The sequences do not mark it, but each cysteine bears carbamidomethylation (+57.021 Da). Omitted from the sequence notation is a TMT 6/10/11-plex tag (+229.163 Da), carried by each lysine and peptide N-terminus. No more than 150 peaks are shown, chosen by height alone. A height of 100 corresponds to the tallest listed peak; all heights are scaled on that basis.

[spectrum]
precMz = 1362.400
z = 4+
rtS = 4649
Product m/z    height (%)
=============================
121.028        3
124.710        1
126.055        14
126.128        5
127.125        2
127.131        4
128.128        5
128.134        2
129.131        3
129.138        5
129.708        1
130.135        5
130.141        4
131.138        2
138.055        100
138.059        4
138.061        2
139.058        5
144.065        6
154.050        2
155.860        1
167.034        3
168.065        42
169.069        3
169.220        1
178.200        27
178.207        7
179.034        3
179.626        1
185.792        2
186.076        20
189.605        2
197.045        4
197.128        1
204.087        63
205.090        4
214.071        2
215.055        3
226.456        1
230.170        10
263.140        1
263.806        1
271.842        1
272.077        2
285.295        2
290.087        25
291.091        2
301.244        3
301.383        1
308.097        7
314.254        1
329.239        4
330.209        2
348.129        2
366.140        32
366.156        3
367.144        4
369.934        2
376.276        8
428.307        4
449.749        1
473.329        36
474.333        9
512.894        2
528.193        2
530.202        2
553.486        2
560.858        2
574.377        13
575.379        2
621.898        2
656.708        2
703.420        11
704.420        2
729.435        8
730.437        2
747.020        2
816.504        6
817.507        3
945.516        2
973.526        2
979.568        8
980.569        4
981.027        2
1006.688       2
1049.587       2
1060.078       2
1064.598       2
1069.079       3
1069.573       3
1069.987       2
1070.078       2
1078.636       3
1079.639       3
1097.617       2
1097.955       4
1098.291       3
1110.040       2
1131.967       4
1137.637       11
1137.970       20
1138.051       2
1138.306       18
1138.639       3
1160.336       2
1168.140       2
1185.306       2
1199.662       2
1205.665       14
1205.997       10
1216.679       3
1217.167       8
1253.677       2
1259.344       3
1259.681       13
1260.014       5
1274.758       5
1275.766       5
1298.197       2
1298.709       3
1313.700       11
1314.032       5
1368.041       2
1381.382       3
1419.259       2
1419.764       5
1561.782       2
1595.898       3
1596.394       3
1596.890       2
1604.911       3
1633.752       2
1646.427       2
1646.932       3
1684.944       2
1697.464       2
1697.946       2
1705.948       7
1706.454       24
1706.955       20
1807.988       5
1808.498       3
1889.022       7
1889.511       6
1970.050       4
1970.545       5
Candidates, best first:
#1 VVSVDISFRPLN[Glycan:HexNAc4Hex5NeuGc2]ETFPVVYIETPK picked at isotope +2	high
Backbone bonds with an ion: 11 of 23; Protein: Pregnancy zone protein (Pzp, Q61838); Location: 146-169; Protein's organism: Mus musculus
Ion assignments: reporter = 126.128; reporter = 127.125; reporter = 127.131; reporter = 128.128; reporter = 128.134; reporter = 129.131; reporter = 129.138; reporter = 130.135; reporter = 130.141; reporter = 131.138; ox HexNAc fragment = 138.055; ox HexNAc fragment isotope = 139.058; ox HexNAc fragment = 144.065; ox HexNAc-2H2O = 168.065; ox HexNAc-2H2O isotope = 169.069; ox HexNAc-H2O = 186.076; int PV = 197.128; ox HexNAc = 204.087; ox HexNAc isotope = 205.090; cleaved tag = 230.170; int VY = 263.140; ox NeuGc-H2O = 290.087; ox NeuGc-H2O isotope = 291.091; a1 = 301.244; ox NeuGc = 308.097; b1 = 329.239; ox HexHexNAc = 366.140; ox HexHexNAc isotope = 367.144; y1 = 376.276; b2 = 428.307; y2 = 473.329; y2 isotope = 474.333; ox Hex2HexNAc = 528.193; y3 = 574.377; y3 isotope = 575.379; y4 = 703.420; y4 isotope = 704.420; b5 = 729.435; b5 isotope = 730.437; y5 = 816.504; y5 isotope = 817.507; y6 = 979.568; y6 isotope = 980.569; y7 = 1078.636; y7 isotope = 1079.639; Y1^3+ = 1137.637; Y1^3+ isotope = 1137.970; Y1^3+ 2nd isotope = 1138.306; Y1^3+ 3rd isotope = 1138.639; Y3^3+ = 1259.344; Y3^3+ isotope = 1259.681; Y3^3+ 2nd isotope = 1260.014; y9 = 1274.758; y9 isotope = 1275.766; Y1^2+ = 1705.948; Y1^2+ isotope = 1706.454; Y1^2+ 2nd isotope = 1706.955

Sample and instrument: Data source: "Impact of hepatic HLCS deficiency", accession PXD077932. Organism(s): Mus musculus. The sample: run type: fraction series; material: liver; genotype: Hlcs floxed; time: 24 h fasted; tmt mix: eGFP-injected control and iCre-injected Hlcs liver knockout; fraction: 10. The protease used was trypsin. Measured on Orbitrap Fusion Lumos (HCD).